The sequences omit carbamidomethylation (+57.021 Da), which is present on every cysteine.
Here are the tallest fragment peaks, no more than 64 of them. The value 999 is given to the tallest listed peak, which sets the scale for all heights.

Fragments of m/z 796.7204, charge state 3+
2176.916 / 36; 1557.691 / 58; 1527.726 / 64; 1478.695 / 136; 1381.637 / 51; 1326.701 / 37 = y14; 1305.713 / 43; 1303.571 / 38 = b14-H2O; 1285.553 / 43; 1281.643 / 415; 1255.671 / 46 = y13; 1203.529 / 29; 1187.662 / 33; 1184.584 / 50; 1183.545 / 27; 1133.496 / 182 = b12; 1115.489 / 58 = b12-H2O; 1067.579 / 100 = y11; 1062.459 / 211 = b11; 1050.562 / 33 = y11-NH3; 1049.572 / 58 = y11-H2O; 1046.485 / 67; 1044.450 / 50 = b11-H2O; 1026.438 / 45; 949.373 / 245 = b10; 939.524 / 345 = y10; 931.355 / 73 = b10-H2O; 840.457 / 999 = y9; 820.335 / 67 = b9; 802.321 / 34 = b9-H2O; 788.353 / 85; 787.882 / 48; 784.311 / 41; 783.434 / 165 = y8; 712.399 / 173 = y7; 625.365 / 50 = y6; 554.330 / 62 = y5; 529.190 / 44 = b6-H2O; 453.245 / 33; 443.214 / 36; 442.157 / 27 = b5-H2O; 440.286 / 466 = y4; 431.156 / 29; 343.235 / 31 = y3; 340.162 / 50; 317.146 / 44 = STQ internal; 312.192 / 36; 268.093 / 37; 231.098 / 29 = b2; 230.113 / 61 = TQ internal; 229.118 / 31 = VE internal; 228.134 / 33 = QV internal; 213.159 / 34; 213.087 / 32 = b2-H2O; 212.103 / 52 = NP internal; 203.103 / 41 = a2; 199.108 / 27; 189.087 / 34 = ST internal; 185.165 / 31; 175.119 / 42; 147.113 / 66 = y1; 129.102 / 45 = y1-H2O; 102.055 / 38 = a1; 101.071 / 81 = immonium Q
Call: ETGDGSSSVEIASTQVGASANPPVK
Estimated confidence: confident, 99%
Modified residues: none
Molecular formula: C98H162N28O41
Monoisotopic mass: 2387.1452 Da
Cleavages seen: 15 of 24
From protein: Protein SHORT ROOT IN SALT MEDIUM 1 (LOC107802770, A0AC58SDE6)
Residues: 841-865
Neutral mass: 2387.139 Da
Order taken from the database: E1-T2, G3-V9, S13-T14, P23-V24

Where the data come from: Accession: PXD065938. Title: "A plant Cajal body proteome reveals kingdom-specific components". Biological source: Nicotiana benthamiana. Sample details: material: leaf nuclear fractions and isolated Cajal bodies; extract: fluorescence-activated sorted nuclei and particles, crosslink reversed; method: label-free, Orbitrap Exploris 480, top20 HCD; pooled peak list. Protein digestion was performed with trypsin. The peak lists were processed by MaxQuant, which moves fragments of known charge to their 1+ m/z.